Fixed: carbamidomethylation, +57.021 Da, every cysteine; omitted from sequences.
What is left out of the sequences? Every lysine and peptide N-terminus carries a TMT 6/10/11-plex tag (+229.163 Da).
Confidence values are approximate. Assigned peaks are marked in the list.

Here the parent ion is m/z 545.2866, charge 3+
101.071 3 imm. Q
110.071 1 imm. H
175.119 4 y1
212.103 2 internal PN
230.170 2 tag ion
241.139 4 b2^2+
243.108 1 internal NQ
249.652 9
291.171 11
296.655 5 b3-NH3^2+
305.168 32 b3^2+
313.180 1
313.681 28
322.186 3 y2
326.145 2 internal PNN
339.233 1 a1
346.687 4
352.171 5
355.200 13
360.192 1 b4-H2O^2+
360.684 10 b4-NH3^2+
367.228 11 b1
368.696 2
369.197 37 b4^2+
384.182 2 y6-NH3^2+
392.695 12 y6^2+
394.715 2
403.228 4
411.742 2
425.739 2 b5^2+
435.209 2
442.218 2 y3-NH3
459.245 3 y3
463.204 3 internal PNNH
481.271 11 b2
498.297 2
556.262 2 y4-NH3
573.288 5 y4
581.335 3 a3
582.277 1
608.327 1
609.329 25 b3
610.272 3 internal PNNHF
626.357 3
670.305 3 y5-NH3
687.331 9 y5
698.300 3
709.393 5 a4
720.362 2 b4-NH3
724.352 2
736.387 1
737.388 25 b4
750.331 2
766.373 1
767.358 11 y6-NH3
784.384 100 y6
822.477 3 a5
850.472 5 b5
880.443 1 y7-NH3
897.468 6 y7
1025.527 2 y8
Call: HNQQIPNNHFR (0.99)
Theoretical neutral mass: 1632.8436 Da
Share of listed intensity explained: 79%
Species: Chaetomium thermophilum
Neutral mass: 1632.838 Da

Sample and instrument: Organism(s): Thermochaetoides thermophila. Recorded for this sample: strain: CGMCC 3.17990; material: mycelium; medium: CCM medium; time: 3 days growth; temperature: 30, 50 and 55 °C mixed in one TMT set; fraction: 12. The enzyme used for digestion was trypsin. The instrument was Q Exactive Plus, and the fragmentation method was HCD.